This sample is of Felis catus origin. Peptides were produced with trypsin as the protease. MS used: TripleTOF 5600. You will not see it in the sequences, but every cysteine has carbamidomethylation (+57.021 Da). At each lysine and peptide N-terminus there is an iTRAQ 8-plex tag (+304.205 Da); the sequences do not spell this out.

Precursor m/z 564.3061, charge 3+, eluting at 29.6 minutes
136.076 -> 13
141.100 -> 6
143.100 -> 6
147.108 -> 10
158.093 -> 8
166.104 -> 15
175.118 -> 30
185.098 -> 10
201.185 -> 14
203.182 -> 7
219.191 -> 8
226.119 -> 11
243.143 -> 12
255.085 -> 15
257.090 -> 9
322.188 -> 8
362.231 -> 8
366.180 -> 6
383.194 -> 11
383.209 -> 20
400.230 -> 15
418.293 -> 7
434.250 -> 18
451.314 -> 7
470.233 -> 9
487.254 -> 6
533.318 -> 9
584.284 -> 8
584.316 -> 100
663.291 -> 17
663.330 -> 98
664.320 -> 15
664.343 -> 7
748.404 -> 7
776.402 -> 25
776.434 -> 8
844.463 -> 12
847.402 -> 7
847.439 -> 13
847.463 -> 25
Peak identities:
y1: 175.118
y3: 400.230
y4: 487.254
y5: 584.316
y7: 844.463
b1: 434.250
b4: 663.330
b5: 776.402
b6: 847.439
y1-NH3: 158.093
y3-NH3: 383.209
y4-NH3: 470.233
a5: 748.404
PQ internal: 226.119
Ranking: {"EGGDIAFIPSPQR": "99%"}
Cleavages seen: 8 of 12; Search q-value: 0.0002; From protein: Voltage-dependent L-type calcium channel subunit beta-3 (CACNB3, A0ABI8AJR0); Residues: 111-123; Measured neutral mass: 1689.896 Da; Order taken from the database: G2-D4, F7-I8, P11-Q12